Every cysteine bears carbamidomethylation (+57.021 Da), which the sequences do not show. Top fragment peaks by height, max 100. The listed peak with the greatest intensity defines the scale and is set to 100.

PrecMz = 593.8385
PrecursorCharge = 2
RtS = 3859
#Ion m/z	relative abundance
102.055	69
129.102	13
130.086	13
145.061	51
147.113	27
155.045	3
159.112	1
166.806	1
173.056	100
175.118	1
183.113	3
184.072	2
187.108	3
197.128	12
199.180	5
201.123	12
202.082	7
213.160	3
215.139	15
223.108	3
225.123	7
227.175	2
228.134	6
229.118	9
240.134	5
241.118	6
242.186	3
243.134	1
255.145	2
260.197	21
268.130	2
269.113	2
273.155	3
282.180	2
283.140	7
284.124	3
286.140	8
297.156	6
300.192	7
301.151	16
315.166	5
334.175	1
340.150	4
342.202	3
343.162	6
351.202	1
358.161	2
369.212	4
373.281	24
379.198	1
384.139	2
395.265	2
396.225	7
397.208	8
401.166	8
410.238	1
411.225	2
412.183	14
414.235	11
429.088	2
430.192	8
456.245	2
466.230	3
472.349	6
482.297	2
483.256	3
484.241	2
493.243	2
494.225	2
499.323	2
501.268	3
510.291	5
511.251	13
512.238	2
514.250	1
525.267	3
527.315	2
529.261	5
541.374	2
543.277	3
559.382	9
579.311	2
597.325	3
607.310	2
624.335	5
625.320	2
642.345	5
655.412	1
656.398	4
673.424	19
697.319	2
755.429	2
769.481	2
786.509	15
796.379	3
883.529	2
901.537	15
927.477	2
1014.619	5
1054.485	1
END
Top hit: (carb)-ELDLNSVLLK
Reliability: high
PTMs: carbamylation on the N-terminus | Monoisotopic mass: 1185.6605 Da | Cleavages seen: 9 of 9 | Protein match: Ribonuclease T2 (RNASET2, O00584) | Residues: 144-153 | Protein's organism: Homo sapiens | Residues the ladder does not order: none
Peak labels: immonium E (102.055) | y1-H2O (129.102) | y1-NH3 (130.086) | a1 (145.061) | y1 (147.113) | internal SV-CO (159.112) | b1 (173.056) | internal NS-H2O (184.072) | internal SV (187.108) | internal LL-CO (199.180) | internal LD-CO (201.123) | internal NS (202.082) | internal VL (213.160) | internal LL (227.175) | internal LN (228.134) | internal LD (229.118) | y2-H2O (242.186) | y2 (260.197) | b2-H2O (268.130) | internal SVL-H2O (282.180) | internal NSV-H2O (283.140) | b2 (286.140) | internal LNS-H2O (297.156) | internal SVL (300.192) | internal NSV (301.151) | internal LNS (315.166) | internal LDL (342.202) | internal DLN (343.162) | y3 (373.281) | b3 (401.166) | internal LNSV (414.235) | internal DLNS (430.192) | internal LDLN (456.245) | y4 (472.349) | b4 (514.250) | y5-H2O (541.374) | y5 (559.382) | y6-H2O (655.412) | y6-NH3 (656.398) | y6 (673.424) | b6-H2O (697.319) | y7-NH3 (769.481) | y7 (786.509) | b7-H2O (796.379) | y8-H2O (883.529) | y8 (901.537) | b8 (927.477) | y9 (1014.619)

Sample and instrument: Organism(s): Homo sapiens. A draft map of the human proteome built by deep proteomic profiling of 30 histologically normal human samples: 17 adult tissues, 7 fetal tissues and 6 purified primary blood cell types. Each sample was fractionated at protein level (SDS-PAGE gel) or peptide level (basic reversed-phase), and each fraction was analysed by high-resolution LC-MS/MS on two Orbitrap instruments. Peptides were produced with trypsin as the protease. Fragmentation was carried out by HCD.